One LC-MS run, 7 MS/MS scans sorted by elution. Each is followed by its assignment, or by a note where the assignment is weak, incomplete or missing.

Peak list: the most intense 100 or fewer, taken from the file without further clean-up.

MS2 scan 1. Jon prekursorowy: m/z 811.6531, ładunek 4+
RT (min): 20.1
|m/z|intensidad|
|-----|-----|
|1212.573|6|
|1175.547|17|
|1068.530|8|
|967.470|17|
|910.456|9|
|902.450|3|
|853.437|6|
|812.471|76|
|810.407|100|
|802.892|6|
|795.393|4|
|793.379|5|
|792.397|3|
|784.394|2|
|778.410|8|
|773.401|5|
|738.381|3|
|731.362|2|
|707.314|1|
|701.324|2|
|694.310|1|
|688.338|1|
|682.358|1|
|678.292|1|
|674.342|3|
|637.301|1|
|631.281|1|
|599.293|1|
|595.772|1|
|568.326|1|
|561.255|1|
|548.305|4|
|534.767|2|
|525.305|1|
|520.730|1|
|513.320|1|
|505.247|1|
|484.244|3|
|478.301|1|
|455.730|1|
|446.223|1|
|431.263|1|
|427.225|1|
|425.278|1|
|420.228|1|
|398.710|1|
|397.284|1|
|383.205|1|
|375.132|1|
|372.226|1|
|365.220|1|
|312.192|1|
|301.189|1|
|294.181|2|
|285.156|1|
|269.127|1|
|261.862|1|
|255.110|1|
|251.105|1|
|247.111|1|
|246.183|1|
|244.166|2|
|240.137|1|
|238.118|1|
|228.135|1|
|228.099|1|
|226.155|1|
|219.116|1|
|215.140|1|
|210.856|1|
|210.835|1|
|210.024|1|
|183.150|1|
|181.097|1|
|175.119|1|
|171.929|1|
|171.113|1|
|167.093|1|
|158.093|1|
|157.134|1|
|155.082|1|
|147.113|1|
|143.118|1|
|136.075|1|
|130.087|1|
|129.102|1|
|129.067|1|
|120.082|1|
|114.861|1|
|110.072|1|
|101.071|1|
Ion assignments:
m/z 110.072: H immonium
m/z 129.102: y(1)-H2O
m/z 130.087: y(1)-NH3
m/z 147.113: y(1)
m/z 157.134: a(2)
m/z 228.135: internal-LGG
m/z 246.183: y(2)
m/z 285.156: internal-GGAV
m/z 294.181: internal-PTL-H2O
m/z 312.192: internal-PTL
m/z 365.220: b(4)-H2O
m/z 398.710: y(10)^2+
m/z 425.278: internal-PTLL
m/z 427.225: y(11)^2+
m/z 431.263: y(5)
m/z 455.730: y(12)^2+
m/z 478.301: b(5)-H2O
m/z 484.244: y(13)^2+
m/z 534.767: y(14)^2+
m/z 568.326: y(6)
m/z 682.358: y(8)
m/z 853.437: y(11)
m/z 910.456: y(12)
m/z 967.470: y(13)
m/z 1068.530: y(14)
m/z 1212.573: y(16)
Peptide candidates: {"LAPTLLGGASAAATAHANAANADGSTGGGGGGGHGGAVK at M+1": "80%"}

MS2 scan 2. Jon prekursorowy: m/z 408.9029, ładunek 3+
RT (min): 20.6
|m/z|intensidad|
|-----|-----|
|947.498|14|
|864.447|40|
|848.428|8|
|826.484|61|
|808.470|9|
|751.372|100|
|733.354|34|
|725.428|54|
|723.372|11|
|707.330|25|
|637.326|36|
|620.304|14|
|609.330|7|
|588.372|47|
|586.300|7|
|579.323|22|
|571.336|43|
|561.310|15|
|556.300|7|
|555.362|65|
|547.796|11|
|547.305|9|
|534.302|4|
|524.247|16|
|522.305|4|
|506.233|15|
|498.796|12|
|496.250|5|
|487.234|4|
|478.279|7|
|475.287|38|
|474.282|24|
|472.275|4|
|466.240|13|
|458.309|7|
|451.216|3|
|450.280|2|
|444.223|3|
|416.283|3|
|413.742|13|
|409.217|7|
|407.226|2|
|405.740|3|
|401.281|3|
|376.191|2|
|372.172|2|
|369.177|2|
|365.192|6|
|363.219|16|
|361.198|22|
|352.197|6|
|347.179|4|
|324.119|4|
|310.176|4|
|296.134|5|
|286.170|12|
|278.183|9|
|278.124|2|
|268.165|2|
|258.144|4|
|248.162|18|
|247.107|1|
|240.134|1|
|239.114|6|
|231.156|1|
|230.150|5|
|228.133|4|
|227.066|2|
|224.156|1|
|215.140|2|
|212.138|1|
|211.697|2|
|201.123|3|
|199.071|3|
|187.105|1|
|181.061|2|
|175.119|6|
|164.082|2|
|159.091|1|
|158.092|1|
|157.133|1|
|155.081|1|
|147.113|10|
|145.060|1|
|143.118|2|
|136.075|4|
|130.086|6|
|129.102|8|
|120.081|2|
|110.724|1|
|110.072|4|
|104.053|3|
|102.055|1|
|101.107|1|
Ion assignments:
m/z 101.107: K immonium
m/z 110.072: H immonium
m/z 129.102: y(1)-H2O
m/z 130.086: y(1)-NH3
m/z 147.113: y(1)
m/z 201.123: a(2)
m/z 215.140: internal-LT
m/z 228.133: internal-LN
m/z 230.150: y(2)-H2O
m/z 239.114: internal-TH
m/z 248.162: y(2)
m/z 258.144: a(3)
m/z 286.170: y(5)-NH3^2+
m/z 352.197: internal-LTH
m/z 363.219: y(6)^2+
m/z 365.192: internal-HLN
m/z 409.217: internal-GLTH
m/z 413.742: y(7)^2+
m/z 466.240: internal-THLN
m/z 475.287: y(4)
m/z 478.279: internal-HLNI
m/z 498.796: y(9)^2+
m/z 547.305: y(10)-H2O^2+
m/z 547.796: y(10)-NH3^2+
m/z 556.300: y(10)^2+
m/z 571.336: y(5)-NH3
m/z 588.372: y(5)
m/z 609.330: a(6)
m/z 620.304: b(6)-NH3
m/z 637.326: b(6)
m/z 725.428: y(6)
m/z 808.470: y(7)-H2O
m/z 826.484: y(7)
m/z 864.447: b(8)
Peptide candidates: {"IN[Deamidated]GLTHLNITK": "98%"}

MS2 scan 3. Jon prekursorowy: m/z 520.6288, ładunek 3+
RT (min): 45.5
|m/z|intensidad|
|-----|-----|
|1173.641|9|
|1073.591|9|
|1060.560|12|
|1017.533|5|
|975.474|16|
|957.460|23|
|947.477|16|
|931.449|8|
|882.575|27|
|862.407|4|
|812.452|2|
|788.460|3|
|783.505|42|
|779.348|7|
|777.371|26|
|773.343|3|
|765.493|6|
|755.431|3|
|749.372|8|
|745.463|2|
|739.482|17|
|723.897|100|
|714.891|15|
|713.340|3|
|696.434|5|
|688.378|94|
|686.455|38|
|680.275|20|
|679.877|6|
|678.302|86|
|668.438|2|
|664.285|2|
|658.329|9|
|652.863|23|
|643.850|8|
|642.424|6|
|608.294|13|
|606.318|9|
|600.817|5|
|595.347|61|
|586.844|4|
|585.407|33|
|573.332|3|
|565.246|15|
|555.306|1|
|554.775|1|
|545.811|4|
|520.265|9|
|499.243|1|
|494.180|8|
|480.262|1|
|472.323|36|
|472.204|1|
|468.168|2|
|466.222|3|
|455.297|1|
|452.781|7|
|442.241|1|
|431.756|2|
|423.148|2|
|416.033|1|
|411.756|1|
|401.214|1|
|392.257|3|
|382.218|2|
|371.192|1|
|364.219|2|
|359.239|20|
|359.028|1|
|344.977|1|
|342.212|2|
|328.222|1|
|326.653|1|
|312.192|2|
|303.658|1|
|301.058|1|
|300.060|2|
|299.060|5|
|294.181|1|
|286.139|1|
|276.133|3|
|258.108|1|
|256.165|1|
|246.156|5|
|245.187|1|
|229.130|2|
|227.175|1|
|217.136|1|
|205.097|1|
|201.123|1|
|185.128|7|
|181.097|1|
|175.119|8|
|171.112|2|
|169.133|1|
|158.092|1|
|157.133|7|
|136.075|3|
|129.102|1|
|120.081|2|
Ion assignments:
m/z 157.133: a(2)
m/z 158.092: y(1)-NH3
m/z 171.112: internal-VA
m/z 175.119: y(1)
m/z 185.128: b(2)
m/z 227.175: internal-LI
m/z 229.130: y(2)-NH3
m/z 246.156: y(2)
m/z 256.165: b(3)
m/z 258.108: internal-AAD
m/z 286.139: internal-ADV
m/z 294.181: internal-PTL-H2O
m/z 312.192: internal-PTL
m/z 328.222: internal-TLI
m/z 342.212: y(3)-NH3
m/z 359.239: y(3)
m/z 371.192: b(4)
m/z 392.257: y(7)^2+
m/z 423.148: internal-DVAD[Cation:Na]
m/z 455.297: y(4)-NH3
m/z 472.323: y(4)
m/z 545.811: y(10)^2+
m/z 585.407: y(5)
m/z 595.347: y(11)^2+
m/z 643.850: y(12)-H2O^2+
m/z 652.863: y(12)^2+
m/z 668.438: y(6)-H2O
m/z 678.302: b(7)
m/z 686.455: y(6)
m/z 688.378: y(13)^2+
m/z 714.891: y(14)-H2O^2+
m/z 723.897: y(14)^2+
m/z 765.493: y(7)-H2O
m/z 777.371: b(8)
m/z 783.505: y(7)
m/z 882.575: y(8)
m/z 947.477: a(10)
m/z 957.460: b(10)-H2O
m/z 975.474: b(10)
m/z 1073.591: y(10)-NH3
Peptide candidates: {"LAADVADVPTLIIAR, carrying a sodium ion in place of a proton (+21.982 Da) at an undetermined site": "90%"}

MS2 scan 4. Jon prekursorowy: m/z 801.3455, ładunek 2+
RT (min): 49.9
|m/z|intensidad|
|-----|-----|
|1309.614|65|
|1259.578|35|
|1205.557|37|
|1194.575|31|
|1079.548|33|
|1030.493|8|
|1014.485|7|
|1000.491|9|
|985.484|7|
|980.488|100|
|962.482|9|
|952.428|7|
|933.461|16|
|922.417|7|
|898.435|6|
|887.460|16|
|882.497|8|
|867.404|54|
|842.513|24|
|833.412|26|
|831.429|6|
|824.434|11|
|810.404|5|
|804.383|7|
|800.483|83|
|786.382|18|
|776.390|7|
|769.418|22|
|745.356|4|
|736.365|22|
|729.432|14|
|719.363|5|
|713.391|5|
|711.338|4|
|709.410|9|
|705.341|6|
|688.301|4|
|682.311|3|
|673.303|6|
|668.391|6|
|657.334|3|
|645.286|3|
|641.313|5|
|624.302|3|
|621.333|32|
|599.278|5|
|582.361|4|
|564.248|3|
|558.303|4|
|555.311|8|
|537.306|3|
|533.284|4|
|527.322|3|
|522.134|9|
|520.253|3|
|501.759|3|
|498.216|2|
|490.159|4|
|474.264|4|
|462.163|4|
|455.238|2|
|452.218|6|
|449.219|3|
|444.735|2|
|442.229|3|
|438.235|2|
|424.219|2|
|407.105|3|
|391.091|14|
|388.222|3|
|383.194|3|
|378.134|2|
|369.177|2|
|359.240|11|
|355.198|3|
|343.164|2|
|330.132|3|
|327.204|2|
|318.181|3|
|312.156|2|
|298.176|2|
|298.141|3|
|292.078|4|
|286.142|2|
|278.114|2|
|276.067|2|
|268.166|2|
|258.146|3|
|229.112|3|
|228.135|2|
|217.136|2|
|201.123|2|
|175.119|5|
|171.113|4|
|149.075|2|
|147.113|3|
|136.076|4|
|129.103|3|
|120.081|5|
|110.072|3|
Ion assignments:
m/z 120.081: F immonium
m/z 175.119: y(1)
m/z 276.067: internal-C[Carbamidomethyl]D
m/z 292.078: b(2)
m/z 330.132: internal-DDV
m/z 359.240: y(3)
m/z 391.091: internal-C[Carbamidomethyl]DD
m/z 407.105: b(3)
m/z 474.264: y(4)
m/z 490.159: internal-C[Carbamidomethyl]DDV
m/z 522.134: b(4)
m/z 621.333: y(5)
m/z 736.365: y(6)
m/z 867.404: y(7)
m/z 962.482: y(8)-H2O
m/z 980.488: y(8)
m/z 1079.548: y(9)
m/z 1194.575: y(10)
m/z 1309.614: y(11)
Peptide candidates: {"MC[Carbamidomethyl]DDVIMDFDALR at M+1": "99%"}

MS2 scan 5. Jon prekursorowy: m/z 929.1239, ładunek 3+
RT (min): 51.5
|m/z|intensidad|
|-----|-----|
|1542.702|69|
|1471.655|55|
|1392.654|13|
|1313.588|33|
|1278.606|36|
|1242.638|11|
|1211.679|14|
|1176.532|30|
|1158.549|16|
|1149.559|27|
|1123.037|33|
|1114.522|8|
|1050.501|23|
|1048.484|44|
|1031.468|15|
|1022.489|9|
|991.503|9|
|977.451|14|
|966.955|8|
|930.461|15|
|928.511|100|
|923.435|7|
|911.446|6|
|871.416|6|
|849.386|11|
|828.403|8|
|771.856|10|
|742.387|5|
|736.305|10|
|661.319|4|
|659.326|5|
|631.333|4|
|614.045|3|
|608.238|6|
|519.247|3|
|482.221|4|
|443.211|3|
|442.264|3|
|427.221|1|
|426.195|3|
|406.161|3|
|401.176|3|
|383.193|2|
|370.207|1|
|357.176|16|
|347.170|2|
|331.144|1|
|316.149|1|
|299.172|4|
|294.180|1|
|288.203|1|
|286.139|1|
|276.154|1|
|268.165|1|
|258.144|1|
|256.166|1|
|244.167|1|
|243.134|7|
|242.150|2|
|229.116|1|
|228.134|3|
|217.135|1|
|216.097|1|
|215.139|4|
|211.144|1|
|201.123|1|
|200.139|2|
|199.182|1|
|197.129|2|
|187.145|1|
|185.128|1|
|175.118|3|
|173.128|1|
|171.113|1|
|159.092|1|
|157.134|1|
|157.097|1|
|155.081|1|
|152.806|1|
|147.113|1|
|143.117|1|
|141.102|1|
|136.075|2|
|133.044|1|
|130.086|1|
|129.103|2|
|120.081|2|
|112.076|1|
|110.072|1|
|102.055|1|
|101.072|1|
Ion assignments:
m/z 101.072: Q immonium
m/z 102.055: E immonium
m/z 110.072: H immonium
m/z 120.081: F immonium
m/z 157.134: internal-LA-CO
m/z 175.118: y(1)
m/z 185.128: internal-LA
m/z 200.139: internal-NL-CO
m/z 215.139: a(2)
m/z 216.097: internal-QS
m/z 228.134: internal-NL
m/z 242.150: internal-QL
m/z 243.134: b(2)
m/z 256.166: internal-LAA
m/z 299.172: internal-NLA
m/z 347.170: y(3)
m/z 357.176: b(3)
m/z 370.207: internal-QLQ
m/z 406.161: internal-EEF
m/z 443.211: internal-ALEE
m/z 519.247: internal-LEEF
m/z 608.238: y(5)
m/z 736.305: y(6)
m/z 771.856: y(14)^2+
m/z 828.403: y(15)^2+
m/z 849.386: y(7)
m/z 923.435: precursor-NH3^3+
m/z 977.451: y(8)
m/z 1031.468: y(9)-NH3
m/z 1048.484: y(9)
m/z 1114.522: y(20)-NH3^2+
m/z 1123.037: y(20)^2+
m/z 1149.559: y(21)-H2O^2+
m/z 1158.549: y(21)^2+
m/z 1176.532: y(10)
m/z 1313.588: y(11)
m/z 1471.655: y(13)
m/z 1542.702: y(14)
Peptide candidates: {"IENLAALEEFIAGTHQAQLQSC[Propionamide]GDR": "70%"}

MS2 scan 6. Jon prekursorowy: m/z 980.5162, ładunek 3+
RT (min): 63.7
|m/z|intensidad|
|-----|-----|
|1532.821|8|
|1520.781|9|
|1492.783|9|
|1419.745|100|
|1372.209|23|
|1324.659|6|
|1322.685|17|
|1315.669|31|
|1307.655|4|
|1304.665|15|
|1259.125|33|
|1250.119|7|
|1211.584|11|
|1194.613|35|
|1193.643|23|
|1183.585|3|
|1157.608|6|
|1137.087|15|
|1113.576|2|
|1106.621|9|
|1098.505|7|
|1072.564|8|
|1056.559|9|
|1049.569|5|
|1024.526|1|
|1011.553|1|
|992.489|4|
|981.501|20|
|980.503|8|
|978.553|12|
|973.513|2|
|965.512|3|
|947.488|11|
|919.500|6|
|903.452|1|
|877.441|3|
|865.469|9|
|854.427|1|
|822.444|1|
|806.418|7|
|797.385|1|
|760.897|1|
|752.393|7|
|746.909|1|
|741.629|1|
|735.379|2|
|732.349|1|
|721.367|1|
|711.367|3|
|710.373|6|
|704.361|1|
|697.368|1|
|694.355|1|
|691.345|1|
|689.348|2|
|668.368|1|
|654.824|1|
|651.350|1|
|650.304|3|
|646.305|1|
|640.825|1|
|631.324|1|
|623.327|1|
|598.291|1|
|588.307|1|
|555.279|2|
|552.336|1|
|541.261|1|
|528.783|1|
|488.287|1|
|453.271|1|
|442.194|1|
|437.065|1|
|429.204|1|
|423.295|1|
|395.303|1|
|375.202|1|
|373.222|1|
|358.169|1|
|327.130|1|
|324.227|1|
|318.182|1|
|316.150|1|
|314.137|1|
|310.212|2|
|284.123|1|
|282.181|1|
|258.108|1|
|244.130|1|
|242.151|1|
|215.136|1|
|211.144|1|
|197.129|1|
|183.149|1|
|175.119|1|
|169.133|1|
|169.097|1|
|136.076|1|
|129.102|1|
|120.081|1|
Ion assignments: none made
Peptide candidates: unknown

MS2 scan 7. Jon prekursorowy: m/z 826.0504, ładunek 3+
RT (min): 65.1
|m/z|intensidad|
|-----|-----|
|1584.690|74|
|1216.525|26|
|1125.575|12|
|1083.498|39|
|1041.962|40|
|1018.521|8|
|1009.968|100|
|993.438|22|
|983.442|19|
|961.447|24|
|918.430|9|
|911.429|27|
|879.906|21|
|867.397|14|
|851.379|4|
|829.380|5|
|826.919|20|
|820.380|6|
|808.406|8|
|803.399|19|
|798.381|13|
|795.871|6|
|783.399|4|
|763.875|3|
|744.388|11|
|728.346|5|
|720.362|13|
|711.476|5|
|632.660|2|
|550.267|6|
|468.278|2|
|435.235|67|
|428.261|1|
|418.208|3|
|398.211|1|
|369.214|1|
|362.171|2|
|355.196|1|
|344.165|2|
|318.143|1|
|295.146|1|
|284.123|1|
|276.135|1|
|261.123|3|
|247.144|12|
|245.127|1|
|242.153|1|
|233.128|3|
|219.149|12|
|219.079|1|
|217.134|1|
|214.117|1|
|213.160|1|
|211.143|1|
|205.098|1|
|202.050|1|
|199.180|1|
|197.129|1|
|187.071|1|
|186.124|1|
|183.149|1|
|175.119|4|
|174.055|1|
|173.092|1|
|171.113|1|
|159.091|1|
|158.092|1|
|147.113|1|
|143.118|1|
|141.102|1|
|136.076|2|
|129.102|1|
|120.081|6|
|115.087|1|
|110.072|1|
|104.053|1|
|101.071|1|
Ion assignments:
m/z 104.053: M immonium
m/z 120.081: F immonium
m/z 136.076: Y immonium
m/z 158.092: y(1)-NH3
m/z 175.119: y(1)
m/z 219.149: a(2)
m/z 247.144: b(2)
m/z 362.171: internal-PYT
m/z 418.208: y(3)-NH3
m/z 435.235: y(3)
m/z 550.267: y(4)
m/z 720.362: y(6)
m/z 795.871: y(14)^2+
m/z 803.399: y(7)-CH4SO
m/z 820.380: precursor-NH3^3+
m/z 867.397: y(7)
m/z 961.447: y(17)-CH4SO^2+
m/z 993.438: y(17)^2+
m/z 1009.968: y(18)-CH4SO^2+
m/z 1041.962: y(18)^2+
Peptide candidates: {"VFFPYTMAATMLVDM[Oxidation]GIDPYR and a sodium ion in place of a proton (+21.982 Da), position not fixed by the fragments": "40%"}

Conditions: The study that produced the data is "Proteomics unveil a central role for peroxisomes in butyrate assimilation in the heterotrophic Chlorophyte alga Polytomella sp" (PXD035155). Sampled organism(s): Polytomella sp. SAG 198.80. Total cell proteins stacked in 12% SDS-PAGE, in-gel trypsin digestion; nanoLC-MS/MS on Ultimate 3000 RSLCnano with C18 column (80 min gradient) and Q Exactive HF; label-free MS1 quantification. Sample details: strain: SAG 198.80; material: cells; medium: HBP medium with butyrate (1 gC/L); time: exponential growth phase. Proteolysis: trypsin. The mass spectrometer used for acquisition was Q Exactive HF.